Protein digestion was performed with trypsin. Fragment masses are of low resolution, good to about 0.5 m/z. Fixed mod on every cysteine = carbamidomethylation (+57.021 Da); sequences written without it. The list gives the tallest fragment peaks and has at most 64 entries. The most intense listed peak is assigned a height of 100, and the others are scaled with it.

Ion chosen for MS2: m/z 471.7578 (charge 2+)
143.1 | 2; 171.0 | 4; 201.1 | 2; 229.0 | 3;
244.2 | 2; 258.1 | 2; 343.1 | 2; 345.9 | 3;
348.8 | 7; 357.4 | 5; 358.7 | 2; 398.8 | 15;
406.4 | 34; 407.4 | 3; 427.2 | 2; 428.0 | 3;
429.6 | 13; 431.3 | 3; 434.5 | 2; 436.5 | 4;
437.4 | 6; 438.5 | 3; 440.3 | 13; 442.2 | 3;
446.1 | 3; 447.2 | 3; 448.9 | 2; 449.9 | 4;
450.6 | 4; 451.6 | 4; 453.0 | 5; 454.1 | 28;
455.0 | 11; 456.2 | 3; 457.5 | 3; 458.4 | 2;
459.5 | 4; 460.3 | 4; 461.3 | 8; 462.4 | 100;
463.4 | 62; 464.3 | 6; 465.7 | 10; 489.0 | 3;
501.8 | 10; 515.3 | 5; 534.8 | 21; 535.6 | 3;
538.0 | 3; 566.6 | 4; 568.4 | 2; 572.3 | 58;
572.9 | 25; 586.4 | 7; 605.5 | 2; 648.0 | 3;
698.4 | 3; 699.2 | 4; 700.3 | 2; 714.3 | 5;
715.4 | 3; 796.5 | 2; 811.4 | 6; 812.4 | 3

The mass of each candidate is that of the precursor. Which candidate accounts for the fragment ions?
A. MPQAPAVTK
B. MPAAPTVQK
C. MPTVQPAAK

A, that is, MPQAPAVTK.

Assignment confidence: 0.90
Annotated peaks:
y5 515.3
y6 586.4
y7 714.3
y8 811.4
y8^2+ 406.4
b2 229.0
b8 796.5
a2 201.1
parent-H2O^2+ 462.4
y8 iso1 812.4